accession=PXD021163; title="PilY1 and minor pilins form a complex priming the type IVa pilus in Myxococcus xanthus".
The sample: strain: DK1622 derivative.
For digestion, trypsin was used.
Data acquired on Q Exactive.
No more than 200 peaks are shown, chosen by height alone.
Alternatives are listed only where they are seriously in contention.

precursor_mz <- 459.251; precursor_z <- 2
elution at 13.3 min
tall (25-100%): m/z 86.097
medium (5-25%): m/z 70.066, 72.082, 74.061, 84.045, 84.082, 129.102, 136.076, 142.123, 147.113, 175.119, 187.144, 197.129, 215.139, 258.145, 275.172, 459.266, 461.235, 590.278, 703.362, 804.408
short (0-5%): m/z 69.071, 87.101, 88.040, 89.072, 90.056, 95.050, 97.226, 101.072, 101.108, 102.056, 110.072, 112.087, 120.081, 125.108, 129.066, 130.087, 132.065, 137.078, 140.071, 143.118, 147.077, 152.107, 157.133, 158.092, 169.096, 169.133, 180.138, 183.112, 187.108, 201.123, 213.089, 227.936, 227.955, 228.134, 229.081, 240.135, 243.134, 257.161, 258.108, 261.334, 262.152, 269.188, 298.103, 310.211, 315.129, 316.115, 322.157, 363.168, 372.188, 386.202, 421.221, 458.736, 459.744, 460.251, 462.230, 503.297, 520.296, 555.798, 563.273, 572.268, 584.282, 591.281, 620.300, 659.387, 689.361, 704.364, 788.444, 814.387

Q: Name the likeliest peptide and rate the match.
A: LTIEGEQK - 99%

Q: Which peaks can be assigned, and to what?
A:
| m/z | ion |
|---|---|
| 74.06 | immonium T |
| 84.05 | immonium E-H2O |
| 84.08 | immonium K-NH3 |
| 86.10 | immonium L/I |
| 87.10 | immonium L/I isotope |
| 101.07 | immonium Q |
| 101.11 | immonium K |
| 102.06 | immonium E |
| 129.10 | y1-H2O |
| 130.09 | y1-NH3 |
| 147.11 | y1 |
| 187.14 | a2 |
| 197.13 | b2-H2O |
| 215.14 | b2 |
| 243.13 | int(IE) |
| 257.16 | y2-H2O |
| 258.11 | int(EQ) |
| 258.15 | y2-NH3 |
| 275.17 | y2 |
| 298.10 | int(EGE-H2O) |
| 310.21 | b3-H2O |
| 315.13 | int(GEQ) |
| 316.12 | int(EGE) |
| 386.20 | y3-H2O |
| 461.24 | y4 |
| 572.27 | y5-H2O |
| 590.28 | y5 |
| 591.28 | y5 isotope |
| 703.36 | y6 |
| 704.36 | y6 isotope |
| 804.41 | y7 |

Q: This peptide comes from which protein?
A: DUF4382 domain-containing protein (MXAN_3691, Q1D645), residues 204 to 211.